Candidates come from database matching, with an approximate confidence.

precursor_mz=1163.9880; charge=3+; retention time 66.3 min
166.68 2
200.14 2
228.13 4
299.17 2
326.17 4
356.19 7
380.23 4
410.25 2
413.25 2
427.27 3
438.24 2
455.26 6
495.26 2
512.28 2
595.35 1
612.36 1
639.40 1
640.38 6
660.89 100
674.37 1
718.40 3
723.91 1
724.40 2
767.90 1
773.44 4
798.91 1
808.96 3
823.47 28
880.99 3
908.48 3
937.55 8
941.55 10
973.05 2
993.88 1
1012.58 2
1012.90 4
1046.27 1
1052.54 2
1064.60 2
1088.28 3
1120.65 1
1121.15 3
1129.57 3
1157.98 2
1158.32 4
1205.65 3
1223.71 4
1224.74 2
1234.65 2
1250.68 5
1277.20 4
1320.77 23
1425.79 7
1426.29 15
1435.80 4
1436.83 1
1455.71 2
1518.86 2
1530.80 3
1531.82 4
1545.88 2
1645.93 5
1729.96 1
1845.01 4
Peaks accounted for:
y12^2: 660.89
y15^2: 823.47
y12: 1320.77
y27^2+i: 1426.29
y8: 941.55
b10: 937.55
y27^2: 1425.79
b4: 356.19
b5: 455.26
b7: 640.38
y15: 1645.93
b13: 1250.68
b16^2: 773.44
b2: 228.13
b19: 1845.01
precursor-NH3^3: 1158.32
y24^2: 1277.20
internal PPGK: 380.23
y13: 1435.80
internal EPV: 326.17
y11: 1223.71
y16^2: 880.99
a5: 427.27
y13^2: 718.40
b17^2: 808.96
y32^3: 1088.28
y21^2+i: 1121.15
b6: 512.28
b3: 299.17
b5-NH3: 438.24
b16: 1545.88
b6-NH3: 495.26
y31^3: 1064.60
b15^2+i: 724.40
precursor-H2O^3: 1157.98
a2: 200.14
y18^2: 973.05
y11^2: 612.36
b14^2: 674.37
y21^2: 1120.65
b15^2: 723.91
internal PVVALD: 595.35
Putative peptide: NLAGVGKPSLPSEPVVALDPIDPPGKPEVINITR [secure, 99%]
Theoretical neutral mass: 3488.9243 Da; Precursor mass error: +5.1 ppm; Bonds covered: 18 of 33; Protein: Titin (TTN, Q8WZ42); Species: Homo sapiens; Measured neutral mass: 3488.942 Da; Order not shown by the fragments: N1-L2, P8-L10, P11-E13, P20-I21, P24-K26, P27-R34

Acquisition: Organism of origin: Homo sapiens. Sample conditions: clinical group: histologically normal; time: adult; material: heart; extract: basic reversed-phase peptide fractionation; method: basic reversed-phase fractionation, LTQ Orbitrap Velos; fraction: 18. Ion dissociation was performed by HCD.